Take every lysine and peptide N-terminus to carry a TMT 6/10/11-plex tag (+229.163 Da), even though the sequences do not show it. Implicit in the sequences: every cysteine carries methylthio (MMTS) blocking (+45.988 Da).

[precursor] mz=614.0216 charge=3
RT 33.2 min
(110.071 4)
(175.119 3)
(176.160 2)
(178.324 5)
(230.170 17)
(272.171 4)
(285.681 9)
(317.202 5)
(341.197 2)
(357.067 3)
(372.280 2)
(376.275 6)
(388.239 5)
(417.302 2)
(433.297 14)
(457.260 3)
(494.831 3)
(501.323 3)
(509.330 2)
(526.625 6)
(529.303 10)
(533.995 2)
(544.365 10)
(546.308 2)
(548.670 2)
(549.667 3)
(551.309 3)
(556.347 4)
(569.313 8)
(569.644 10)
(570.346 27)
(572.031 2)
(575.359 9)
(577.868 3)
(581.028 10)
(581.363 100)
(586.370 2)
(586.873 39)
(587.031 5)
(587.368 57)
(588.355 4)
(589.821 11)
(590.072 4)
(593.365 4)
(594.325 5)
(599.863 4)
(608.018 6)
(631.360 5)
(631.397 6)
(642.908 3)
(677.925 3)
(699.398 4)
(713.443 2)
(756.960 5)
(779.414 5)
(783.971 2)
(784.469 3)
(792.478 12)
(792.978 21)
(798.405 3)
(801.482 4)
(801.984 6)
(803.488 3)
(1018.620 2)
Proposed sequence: SALS[+79.9663]PSKSPAK (85%); alternatively SALSPS[+79.9663]KSPAK (15%)
The peaks do not settle the modification site.
Modified residues: phosphorylation on S4; Elemental formula: C70[13C]12H142N16[15N]3O25P; Monoisotopic mass: 1839.0476 Da; Intensity explained: 45%; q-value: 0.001; Protein: E3 SUMO-protein ligase RanBP2 (Ranbp2, Q9ERU9); Protein positions: 2110-2120; Order not fixed by the main ion series: P5-S6, P9-A10
Marked peaks for the first candidate: 376.28 = y(1); 544.37 = y(3); 631.40 = y(4); 494.83 = y(5) 2+; 586.87 = y(7) 2+; 317.20 = b(1); 388.24 = b(2); 501.32 = b(3); 577.87 = y(7)-H2O 2+; 677.93 = y(9)-H3PO4 2+; 713.44 = y(10)-H3PO4 2+; 570.35 = b(4)-H3PO4; 556.35 = b(7)-H3PO4 2+; 599.86 = b(8)-H3PO4 2+; 581.36 = prec-H3PO4 3+; 608.02 = prec-H2O 3+; 230.17 = whole tag

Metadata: Organism: Mus musculus. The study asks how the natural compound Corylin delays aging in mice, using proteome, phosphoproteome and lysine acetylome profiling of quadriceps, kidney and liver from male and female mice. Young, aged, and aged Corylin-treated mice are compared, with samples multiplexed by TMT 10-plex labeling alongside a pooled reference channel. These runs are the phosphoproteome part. The sample: strain: C57BL/6J; material: quadriceps muscle; extract: TiO2 phosphopeptide enrichment (acetyl-lysine flow-through); sex: male; mixed groups: young, aged, aged + Corylin, pooled reference. The protease here was trypsin. The peptides were measured on Orbitrap Fusion Lumos.